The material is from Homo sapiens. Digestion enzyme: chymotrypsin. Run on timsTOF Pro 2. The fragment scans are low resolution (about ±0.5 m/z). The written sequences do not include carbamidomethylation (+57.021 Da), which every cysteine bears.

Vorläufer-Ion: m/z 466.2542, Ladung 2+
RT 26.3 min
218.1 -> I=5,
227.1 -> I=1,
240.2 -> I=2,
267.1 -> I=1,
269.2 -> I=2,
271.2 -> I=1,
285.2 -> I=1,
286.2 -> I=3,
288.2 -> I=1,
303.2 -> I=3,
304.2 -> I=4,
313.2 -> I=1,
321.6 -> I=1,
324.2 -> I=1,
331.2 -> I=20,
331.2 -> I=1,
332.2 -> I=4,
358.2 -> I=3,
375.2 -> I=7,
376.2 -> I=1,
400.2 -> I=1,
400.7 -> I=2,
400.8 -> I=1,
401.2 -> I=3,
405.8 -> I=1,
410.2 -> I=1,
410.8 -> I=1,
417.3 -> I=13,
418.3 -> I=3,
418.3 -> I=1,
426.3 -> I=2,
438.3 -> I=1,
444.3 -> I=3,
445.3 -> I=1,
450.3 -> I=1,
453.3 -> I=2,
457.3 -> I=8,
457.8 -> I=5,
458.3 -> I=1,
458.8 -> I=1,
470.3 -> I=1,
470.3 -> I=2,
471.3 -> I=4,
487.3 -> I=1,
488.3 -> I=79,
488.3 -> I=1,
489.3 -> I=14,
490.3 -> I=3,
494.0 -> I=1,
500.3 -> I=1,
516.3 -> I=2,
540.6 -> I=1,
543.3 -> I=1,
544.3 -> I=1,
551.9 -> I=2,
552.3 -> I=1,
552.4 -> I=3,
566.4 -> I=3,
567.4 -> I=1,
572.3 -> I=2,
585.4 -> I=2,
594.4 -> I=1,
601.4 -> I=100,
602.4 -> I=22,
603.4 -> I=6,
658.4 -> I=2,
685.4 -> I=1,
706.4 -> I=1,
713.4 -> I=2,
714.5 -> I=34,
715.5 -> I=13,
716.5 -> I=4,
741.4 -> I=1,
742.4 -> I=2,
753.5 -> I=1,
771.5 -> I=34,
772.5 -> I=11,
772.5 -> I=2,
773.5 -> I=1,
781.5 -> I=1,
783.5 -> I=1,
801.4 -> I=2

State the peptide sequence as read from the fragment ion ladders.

For the precursor at m/z 466.2542 in charge state 2+, the neutral mass is 930.494 Da.

Take water plus a proton (19.018) as the start and read the y series from the C-terminus:
y 417.3: +398.3 = residues not identified by this step
y 488.3: +71.0 = A
y 601.4: +113.1 = L/I
y 714.5: +113.1 = L/I
y 771.5: +57.0 = G
Subtracting the last y ion from MH+: 160.0 = C(+57.02)

b-ion series, N-terminus onward, starting at 1.007 (a proton):
b2 218.1: +217.1 = a mass that would fit C(+57.02) + G
b3 331.2: +113.1 = L/I
b4 444.3: +113.1 = L/I

What the steps support is CGLLA<398.3>; they leave the rest open. Any L could be I.

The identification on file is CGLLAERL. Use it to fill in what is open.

398.3 Da is ERL, whose residues add up to 398.228.
The peptide's calculated mass is 930.496 Da.

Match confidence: firm
Ion assignments: [(218.1, "b2"), (303.2, "a3"), (331.2, "b3"), (417.3, "y3"), (418.3, "y3 iso1"), (444.3, "b4"), (457.3, "prec-H2O++"), (471.3, "y4-NH3"), (488.3, "y4"), (601.4, "y5"), (602.4, "y5 iso1"), (714.5, "y6"), (715.5, "y6 iso1"), (771.5, "y7"), (772.5, "y7 iso1")]